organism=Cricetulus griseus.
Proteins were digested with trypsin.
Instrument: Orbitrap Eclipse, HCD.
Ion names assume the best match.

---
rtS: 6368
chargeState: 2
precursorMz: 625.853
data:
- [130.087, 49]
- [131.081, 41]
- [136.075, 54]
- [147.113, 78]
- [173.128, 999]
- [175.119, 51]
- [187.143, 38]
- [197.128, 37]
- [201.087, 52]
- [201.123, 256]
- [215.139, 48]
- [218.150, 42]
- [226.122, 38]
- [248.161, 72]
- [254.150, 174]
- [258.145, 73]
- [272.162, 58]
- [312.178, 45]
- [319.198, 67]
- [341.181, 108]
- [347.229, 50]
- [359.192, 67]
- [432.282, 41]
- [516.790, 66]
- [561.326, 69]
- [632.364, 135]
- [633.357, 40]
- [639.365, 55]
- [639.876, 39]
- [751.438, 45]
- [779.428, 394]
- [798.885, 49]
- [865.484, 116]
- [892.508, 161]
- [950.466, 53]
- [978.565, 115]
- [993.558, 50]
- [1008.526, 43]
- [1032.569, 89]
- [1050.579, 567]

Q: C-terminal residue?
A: Lysine, K.

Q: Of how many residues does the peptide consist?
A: The peptide has 12 residues.

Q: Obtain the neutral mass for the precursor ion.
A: Using (m/z − 1.00728) × 2, the mass is 1249.691 Da.

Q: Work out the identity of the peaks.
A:
147.11 → y1+ +K
248.16 → y2+ +T
319.20 → y3+ +A
432.28 → y4+ +L
561.33 → y5+ +E
632.36 → y6+ +A
779.43 → y7+ +F
892.51 → y8+ +I
993.56 → y9+ +T
1050.58 → y10+ +G
201.12 → b2+ +SI
258.15 → b3+ +G
359.19 → b4+ +T
130.09 → y1-NH3+
1032.57 → y10-H2O+
516.79 → y10-H2O++
341.18 → b4-H2O+
173.13 → a2+
187.14 → internal-TI-CO
197.13 → internal-TI-H2O
201.09 → internal-AE
215.14 → internal-TI
254.15 → internal-IGT-H2O
272.16 → internal-IGT

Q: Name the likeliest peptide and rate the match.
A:
1) SIGTIFAELATK, 0.99